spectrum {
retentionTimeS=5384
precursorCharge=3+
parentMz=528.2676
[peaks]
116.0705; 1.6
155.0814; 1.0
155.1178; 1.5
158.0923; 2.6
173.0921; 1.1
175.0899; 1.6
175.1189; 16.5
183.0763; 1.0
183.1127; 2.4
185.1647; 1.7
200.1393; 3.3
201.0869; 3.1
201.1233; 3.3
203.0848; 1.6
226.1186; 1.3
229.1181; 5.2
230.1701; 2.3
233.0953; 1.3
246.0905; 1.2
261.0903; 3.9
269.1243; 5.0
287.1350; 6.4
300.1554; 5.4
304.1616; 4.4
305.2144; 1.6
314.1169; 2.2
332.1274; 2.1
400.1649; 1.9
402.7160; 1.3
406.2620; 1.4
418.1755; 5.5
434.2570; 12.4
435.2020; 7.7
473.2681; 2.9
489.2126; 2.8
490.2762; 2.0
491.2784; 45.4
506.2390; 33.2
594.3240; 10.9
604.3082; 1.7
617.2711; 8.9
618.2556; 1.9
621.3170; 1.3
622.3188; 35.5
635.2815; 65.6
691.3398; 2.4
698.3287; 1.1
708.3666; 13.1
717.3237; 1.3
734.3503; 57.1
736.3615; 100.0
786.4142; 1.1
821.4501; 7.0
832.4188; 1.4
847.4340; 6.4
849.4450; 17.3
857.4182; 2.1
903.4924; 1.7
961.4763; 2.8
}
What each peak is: 158.09 (y1-NH3), 173.09 (int(EA-CO)), 175.09 (int(AM-CO)), 175.12 (y1), 183.08 (int(EA-H2O)), 201.09 (int(EA)), 201.12 (int(VE-CO)), 203.08 (int(AM)), 229.12 (int(VE)), 233.10 (int(ME-CO)), 246.09 (int(MN)), 261.09 (int(ME)), 287.14 (y2-NH3), 300.16 (int(VEA)), 304.16 (y2), 305.21 (cleaved tag), 314.12 (int(EAM-H2O)), 332.13 (int(EAM)), 406.26 (a1), 418.18 (y3-NH3), 434.26 (b1), 435.20 (y3), 473.27 (b2-H2O), 489.21 (y4-NH3), 491.28 (b2), 506.24 (y4), 594.32 (a3), 604.31 (b3-H2O), 617.27 (y5-H2O), 618.26 (y5-NH3), 622.32 (b3), 635.28 (y5), 708.37 (a4), 717.32 (y6-NH3), 734.35 (y6), 736.36 (b4), 821.45 (a5), 832.42 (b5-NH3), 847.43 (y7), 849.45 (b5), 961.48 (y8)
Top hit: [+304.2071]-EGMNIVEAMER
P(correct): 0.99
Mods: a TMTpro tag on the N-terminus
Calculated mass: 1581.7816 Da
Precursor error: -0.4 ppm
Explained intensity: 94%
Bonds covered: 10 of 10
Protein: Peptidyl-prolyl cis-trans isomerase A (Ppia, P17742)
Residues: 134-144
Species: Mus musculus
Neutral mass: 1581.781 Da
Order not shown by the fragments: none

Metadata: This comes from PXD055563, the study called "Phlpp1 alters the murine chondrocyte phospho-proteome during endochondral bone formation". The sample material stems from Mus musculus. Enzymatic digestion was performed using trypsin. The instrument in this experiment was Orbitrap Fusion Lumos.